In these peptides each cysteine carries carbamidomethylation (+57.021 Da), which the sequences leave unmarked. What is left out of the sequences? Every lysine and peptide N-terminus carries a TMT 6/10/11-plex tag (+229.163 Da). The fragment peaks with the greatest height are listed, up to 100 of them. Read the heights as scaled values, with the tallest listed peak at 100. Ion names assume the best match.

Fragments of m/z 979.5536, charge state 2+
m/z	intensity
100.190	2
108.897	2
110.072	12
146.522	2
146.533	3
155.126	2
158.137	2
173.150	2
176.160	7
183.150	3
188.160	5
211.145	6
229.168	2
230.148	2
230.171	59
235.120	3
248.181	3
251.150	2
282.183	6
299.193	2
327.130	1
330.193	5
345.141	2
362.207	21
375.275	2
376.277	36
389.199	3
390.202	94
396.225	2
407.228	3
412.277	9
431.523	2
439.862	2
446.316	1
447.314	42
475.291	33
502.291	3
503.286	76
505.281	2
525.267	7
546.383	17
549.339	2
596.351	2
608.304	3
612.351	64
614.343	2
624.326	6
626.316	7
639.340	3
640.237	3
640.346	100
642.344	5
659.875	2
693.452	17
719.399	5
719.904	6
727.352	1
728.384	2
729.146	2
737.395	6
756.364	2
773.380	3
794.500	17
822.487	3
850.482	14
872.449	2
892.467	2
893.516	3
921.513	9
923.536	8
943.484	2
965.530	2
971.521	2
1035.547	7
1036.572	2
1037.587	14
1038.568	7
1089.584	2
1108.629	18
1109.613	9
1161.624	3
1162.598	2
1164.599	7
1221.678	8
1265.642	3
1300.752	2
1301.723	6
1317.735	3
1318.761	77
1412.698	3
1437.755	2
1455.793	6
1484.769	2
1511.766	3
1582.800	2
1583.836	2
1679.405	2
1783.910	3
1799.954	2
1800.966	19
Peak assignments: 376.277 = y1 +K, 447.314 = y2 +A, 546.383 = y3 +V, 693.452 = y4 +F, 794.500 = y5 +T, 923.536 = y6 +E, 1037.587 = y7 +N, 1108.629 = y8 +A, 1318.761 = y10 +PL, 659.875 = y10^2+, 1455.793 = y11 +H, 390.202 = b1 +C, 503.286 = b2 +L, 640.346 = b3 +H, 737.395 = b4 +P, 850.482 = b5 +L, 921.513 = b6 +A, 1035.547 = b7 +N, 1164.599 = b8 +E, 1265.642 = b9 +T, 1412.698 = b10 +F, 1511.766 = b11 +V, 1582.800 = b12 +A, 1300.752 = y10-H2O, 1301.723 = y10-NH3, 719.904 = y11-NH3^2+, 719.399 = b4-H2O, 624.326 = b9-H2O^2+, 362.207 = a1, 475.291 = a2, 612.351 = a3, 822.487 = a5, 183.150 = internal PL-CO, 211.145 = internal PL, 235.120 = internal HP, 251.150 = internal LH, 282.183 = internal PLA, 327.130 = internal NET-H2O, 345.141 = internal NET, 396.225 = internal PLAN, 525.267 = internal PLANE, 626.316 = internal PLANET, 110.072 = imm H, 230.171 = whole tag
Rank 1: CLHPLANETFVAK - 0.99
Mods: only the fixed ones
Error: +3.3 ppm
Intensity explained: 83%
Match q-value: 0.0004
Taxon: Homo sapiens
Residues the ladder does not order: none

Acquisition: The sample comes from Homo sapiens. Conditions of this sample: run type: fraction series; material: synovial tissue; mixed groups: rheumatoid arthritis pools and osteoarthritis pools; extract: high pH reversed-phase peptide fraction. Proteins were proteolysed with trypsin. Mass spectrometer: Q Exactive. Fragmentation method: HCD.